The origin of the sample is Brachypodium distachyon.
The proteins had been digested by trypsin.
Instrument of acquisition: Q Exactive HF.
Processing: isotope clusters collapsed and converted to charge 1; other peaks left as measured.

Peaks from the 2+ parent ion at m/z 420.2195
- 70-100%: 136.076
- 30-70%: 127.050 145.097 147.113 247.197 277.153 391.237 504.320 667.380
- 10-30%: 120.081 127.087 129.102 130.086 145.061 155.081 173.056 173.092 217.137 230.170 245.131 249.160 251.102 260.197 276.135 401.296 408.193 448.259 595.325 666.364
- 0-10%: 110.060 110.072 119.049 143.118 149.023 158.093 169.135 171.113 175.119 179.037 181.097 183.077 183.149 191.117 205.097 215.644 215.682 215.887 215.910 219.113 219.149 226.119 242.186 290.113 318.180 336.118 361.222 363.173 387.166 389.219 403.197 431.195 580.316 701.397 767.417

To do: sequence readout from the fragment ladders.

The precursor at m/z 420.2195, charge 2+, has a neutral mass of 838.424 Da.

y-ion series, C-terminus onward, starting at 19.018 (water plus a proton):
y1 147.113: +128.095 = K
y2 260.197: +113.084 = L/I
y3 391.237: +131.040 = M
y4 504.320: +113.083 = L/I
y5 667.380: +163.060 = Y
What remains between the final y ion and the whole peptide (MH+)? 172.05 = a gap that may be D + G (this step gives no order)

b series, read from the N-terminus, starting from a proton (1.007):
b2 173.056: +172.049 = a gap that may be D + G (this step gives no order)
b3 336.118: +163.062 = Y

Combined: [gap 172.049]YLMLK. These steps give only the mass of each gap. Any L could be I.

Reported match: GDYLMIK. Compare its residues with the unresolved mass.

Gap 172.049 -> GD (172.048)
Whole peptide: calculated 838.426 Da, measured 838.424.

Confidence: high
Annotated peaks: y1-H2O (129.102); y1-NH3 (130.086); imm Y (136.076); a2 (145.061); y1 (147.113); b2 (173.056); y2-H2O (242.186); y2 (260.197); b3 (336.118); y3 (391.237); internal-YLM (408.193); b4-H2O (431.195); y4 (504.320); y5 (667.380)